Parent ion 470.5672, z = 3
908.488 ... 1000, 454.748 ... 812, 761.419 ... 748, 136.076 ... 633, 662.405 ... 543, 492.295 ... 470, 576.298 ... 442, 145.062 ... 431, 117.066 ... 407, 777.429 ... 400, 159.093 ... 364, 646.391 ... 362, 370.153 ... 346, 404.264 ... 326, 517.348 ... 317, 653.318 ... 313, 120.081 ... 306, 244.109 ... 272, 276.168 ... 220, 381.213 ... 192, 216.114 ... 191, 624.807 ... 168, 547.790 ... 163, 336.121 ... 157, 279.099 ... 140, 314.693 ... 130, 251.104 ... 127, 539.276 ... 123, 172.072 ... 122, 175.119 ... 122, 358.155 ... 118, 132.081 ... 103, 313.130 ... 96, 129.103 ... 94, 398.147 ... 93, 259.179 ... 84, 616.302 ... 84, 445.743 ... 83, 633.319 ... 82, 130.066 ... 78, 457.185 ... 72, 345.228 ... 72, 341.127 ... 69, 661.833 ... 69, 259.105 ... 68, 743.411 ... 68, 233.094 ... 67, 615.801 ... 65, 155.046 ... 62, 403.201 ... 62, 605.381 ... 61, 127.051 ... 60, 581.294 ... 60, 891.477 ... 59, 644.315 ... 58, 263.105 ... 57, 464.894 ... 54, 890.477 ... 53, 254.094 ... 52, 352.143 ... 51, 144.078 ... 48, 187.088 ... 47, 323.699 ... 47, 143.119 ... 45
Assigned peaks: y1 +R 175.119 | y2 +T 276.168 | y3 +K 404.264 | y4 +L 517.348 | y4^2 259.179 | y5 +E 646.391 | y5^2 323.699 | y6 +D 761.419 | y6^2 381.213 | y7 +F 908.488 | y7^2 454.748 | y8^2 +W 547.790 | y9^2 +G 576.298 | y10^2 +N 633.319 | y11^2 +G 661.833 | b2 +SG 145.062 | b3 +N 259.105 | y5-H2O^2 314.693 | y6-H2O 743.411 | y7-H2O 890.477 | y7-H2O^2 445.743 | y8-NH3^2 539.276 | y10-NH3^2 624.807 | y11-NH3^2 653.318 | b2-H2O 127.051 | a2 117.066 | prec-NH3^3 464.894 | int(GN-CO) 144.078 | int(GN) 172.072 | int(GW-CO) 216.114 | int(GW) 244.109 | int(FD) 263.105 | int(NGW) 358.155 | imm F 120.081 | imm W 159.093 | y7-H2O+i 891.477
Sequence: SGNGWFDELKTR, 99%
Modifications: none
Formula: C62H92N18O20
Calculated monoisotopic mass: 1408.6735 Da
Bond coverage: 11 of 11
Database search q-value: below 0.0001
Source protein: Heat resistance protein YfdX1 (C3Y92_06055, A0A4P6HIE6)
Order taken from the database: none
Likely also present: YDGIFLGR (2+, m/z 470.75): b2 279.099 | b3 336.121 | y3 345.228 | y4 492.295 | y5 605.381 | y6 662.405 | y7 777.429

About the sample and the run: The sample: material: cells; genotype: wild type; treatment: electron donor: methanol; dose: 20 mM; medium: sulfate basal medium with cobalt and vitamin B12; time: mid-exponential phase. Proteolysis was carried out with trypsin. Acquisition details: instrument Orbitrap Exploris 480, fragmentation HCD.